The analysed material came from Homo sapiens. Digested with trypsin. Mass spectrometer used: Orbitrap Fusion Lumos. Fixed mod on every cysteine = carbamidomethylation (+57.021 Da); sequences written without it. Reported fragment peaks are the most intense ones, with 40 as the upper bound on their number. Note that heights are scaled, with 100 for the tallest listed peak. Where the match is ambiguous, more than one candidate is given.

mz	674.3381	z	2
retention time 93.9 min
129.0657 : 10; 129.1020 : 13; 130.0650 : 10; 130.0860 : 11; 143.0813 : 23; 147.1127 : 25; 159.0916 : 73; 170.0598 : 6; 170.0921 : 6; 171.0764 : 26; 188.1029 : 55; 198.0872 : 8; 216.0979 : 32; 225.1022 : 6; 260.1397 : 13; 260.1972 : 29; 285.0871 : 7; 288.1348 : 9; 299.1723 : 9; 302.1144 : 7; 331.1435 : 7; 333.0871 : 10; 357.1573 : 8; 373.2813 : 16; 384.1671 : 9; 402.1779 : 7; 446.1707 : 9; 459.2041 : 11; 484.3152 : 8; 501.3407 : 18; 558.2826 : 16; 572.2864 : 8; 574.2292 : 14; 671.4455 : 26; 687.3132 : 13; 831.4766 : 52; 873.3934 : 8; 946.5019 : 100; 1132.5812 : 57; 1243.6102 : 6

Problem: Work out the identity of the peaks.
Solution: y1-H2O (129.10), y1-NH3 (130.09), y1 (147.11), W immonium (159.09), a2 (188.10), b2-H2O (198.09), b2 (216.10), internal TW-CO (260.14), y2 (260.20), internal TW (288.13), internal GLQ (299.17), internal WD (302.11), internal CGL (331.14), internal DCG (333.09), y3 (373.28), b3-H2O (384.17), b3 (402.18), internal DCGL (446.17), internal CGLQ (459.20), y4-NH3 (484.32), y4 (501.34), y9-NH3²⁺ (558.28), y6 (671.45), y7 (831.48), y8 (946.50), y9 (1132.58)

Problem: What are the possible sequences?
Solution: NTWDCGLQILK, probability 99%

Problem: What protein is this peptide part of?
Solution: Tricarboxylate transport protein, mitochondrial (SLC25A1, P53007), residues 258 to 268.